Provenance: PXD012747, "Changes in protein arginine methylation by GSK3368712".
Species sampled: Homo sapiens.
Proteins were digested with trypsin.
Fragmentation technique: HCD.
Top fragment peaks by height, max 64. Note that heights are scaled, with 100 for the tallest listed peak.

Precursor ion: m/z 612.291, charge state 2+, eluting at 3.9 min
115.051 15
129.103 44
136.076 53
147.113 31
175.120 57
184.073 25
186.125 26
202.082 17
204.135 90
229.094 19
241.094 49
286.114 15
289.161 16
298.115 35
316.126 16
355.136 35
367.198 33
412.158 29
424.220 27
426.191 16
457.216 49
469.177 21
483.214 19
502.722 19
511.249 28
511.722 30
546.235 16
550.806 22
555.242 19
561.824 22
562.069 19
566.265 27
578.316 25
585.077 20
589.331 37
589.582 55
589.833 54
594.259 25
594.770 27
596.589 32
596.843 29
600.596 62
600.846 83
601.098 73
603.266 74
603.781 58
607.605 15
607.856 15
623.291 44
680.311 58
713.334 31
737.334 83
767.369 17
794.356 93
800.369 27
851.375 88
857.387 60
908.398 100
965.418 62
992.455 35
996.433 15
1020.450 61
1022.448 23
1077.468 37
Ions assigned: y1-18 (129.10), imm. Y (136.08), y1 (147.11), y2-18 (186.13), y2 (204.14), y3 (367.20), y4 (424.22), b5 (457.22), y5 (511.25), precursor-17^2 (603.78), b7 (713.33), y7 (767.37), b8 (800.37), b9 (857.39), a10 (992.46), y10 (996.43), b10 (1020.45), b11 (1077.47)
Candidate sequences:
1) GR(me)GGDQQSGYGK: almost certain
Modifications: methylation on R2 | Chemical formula: C49H78N18O19 | Calculated mass: 1222.5691 Da | Bonds covered: 7 of 11 | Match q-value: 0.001